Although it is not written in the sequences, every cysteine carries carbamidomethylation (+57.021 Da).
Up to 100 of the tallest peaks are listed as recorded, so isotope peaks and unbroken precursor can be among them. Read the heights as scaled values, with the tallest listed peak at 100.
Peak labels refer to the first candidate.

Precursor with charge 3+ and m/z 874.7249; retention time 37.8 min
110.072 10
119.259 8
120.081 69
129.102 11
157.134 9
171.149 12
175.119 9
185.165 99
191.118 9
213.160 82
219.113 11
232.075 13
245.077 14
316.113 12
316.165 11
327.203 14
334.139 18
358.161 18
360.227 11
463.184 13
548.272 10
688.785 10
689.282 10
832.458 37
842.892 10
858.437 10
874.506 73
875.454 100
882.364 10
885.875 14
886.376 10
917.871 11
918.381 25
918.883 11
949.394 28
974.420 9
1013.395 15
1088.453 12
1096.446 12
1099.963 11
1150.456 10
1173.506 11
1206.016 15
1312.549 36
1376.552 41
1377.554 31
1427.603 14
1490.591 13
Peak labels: 110.072 H immonium; 120.081 F immonium; 175.119 y1; 185.165 a2; 191.118 int(FA-28); 213.160 b2; 219.113 int(FA); 232.075 int(AC); 245.077 int(DE); 316.113 int(ADE); 334.139 int(FAD); 358.161 int(DEI); 360.227 b3; 463.184 int(FADE); 688.785 y11^2+; 689.282 y11^2+ isotope; 882.364 y14^2+; 885.875 y15-64^2+; 886.376 y15-64^2+ isotope; 917.871 y15^2+; 949.394 y8-64; 974.420 y16^2+; 1013.395 y8; 1096.446 y18^2+; 1150.456 y9; 1312.549 y11-64; 1376.552 y11; 1377.554 y11 isotope; 1490.591 y12
Assignment: IVFADEIACINPEHCM(+15.99)QVCGSR
Posterior probability: 99%
Lower-ranked matches: nothing close
Modifications: oxidation on M16
Chemical formula: C108H172N32O36S4
Precursor mass error: +1.3 ppm
Cleavages seen: 11 of 21
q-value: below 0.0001
Protein's organism: Mus musculus
Observed mass: 2621.153 Da
Order not shown by the fragments: I1-V2, D5-E6, C9-I10, P12-E13, C15-S21

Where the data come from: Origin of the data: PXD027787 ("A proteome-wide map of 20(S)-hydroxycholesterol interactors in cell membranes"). Source organism: Mus musculus. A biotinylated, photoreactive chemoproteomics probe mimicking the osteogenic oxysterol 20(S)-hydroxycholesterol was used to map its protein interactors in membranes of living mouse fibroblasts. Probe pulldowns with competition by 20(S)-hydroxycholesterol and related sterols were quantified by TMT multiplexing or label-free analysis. Sample details: strain: NIH3T3; material: cell lysate; extract: biotinylated 20(S)-hydroxycholesterol probe pulldown. Digestion was done with trypsin. Spectra were acquired by HCD fragmentation.